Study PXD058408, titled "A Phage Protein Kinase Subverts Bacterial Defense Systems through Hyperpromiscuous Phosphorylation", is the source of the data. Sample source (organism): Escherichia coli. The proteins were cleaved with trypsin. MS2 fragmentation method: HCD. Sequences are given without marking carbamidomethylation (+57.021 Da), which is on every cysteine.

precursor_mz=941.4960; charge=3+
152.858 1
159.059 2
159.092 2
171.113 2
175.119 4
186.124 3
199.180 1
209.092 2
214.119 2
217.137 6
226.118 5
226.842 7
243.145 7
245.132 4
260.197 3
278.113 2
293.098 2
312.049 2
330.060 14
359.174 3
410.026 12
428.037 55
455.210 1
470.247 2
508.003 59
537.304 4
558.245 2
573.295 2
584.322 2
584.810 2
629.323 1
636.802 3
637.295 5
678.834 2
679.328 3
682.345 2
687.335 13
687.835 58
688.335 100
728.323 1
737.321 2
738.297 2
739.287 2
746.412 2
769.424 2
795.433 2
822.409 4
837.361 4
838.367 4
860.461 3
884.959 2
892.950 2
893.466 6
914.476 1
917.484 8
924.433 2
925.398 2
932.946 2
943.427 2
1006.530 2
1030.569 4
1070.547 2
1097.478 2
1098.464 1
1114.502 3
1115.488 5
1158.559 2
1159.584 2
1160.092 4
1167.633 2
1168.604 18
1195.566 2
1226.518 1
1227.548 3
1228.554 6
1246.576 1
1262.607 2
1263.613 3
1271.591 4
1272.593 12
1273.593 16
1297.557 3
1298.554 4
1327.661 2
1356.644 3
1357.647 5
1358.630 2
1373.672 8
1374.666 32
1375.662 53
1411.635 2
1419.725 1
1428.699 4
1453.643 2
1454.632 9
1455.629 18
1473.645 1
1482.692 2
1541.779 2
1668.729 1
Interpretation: MLNKPVEELNIITCHLGNGGSVSAIR
Estimated confidence: 90%
Other possibilities: n/a
Modifications: only the fixed ones
Formula: C120H204N36O38S2
Mass error: +2.9 ppm
Bonds covered: 15 of 25
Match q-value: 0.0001
Peak identities: 175.119 y1; 217.137 a2; 245.132 b2; 359.174 b3; 470.247 b4-NH3; 584.322 b5; 584.810 b10++; 746.412 y8; 860.461 y9; 884.959 y17++; 917.484 y10; 1030.569 y11; 1070.547 y20++; 1159.584 y22-H2O++; 1160.092 y22-NH3++; 1167.633 y12; 1168.604 b10; 1327.661 y13; 1428.699 y14; 1541.779 y15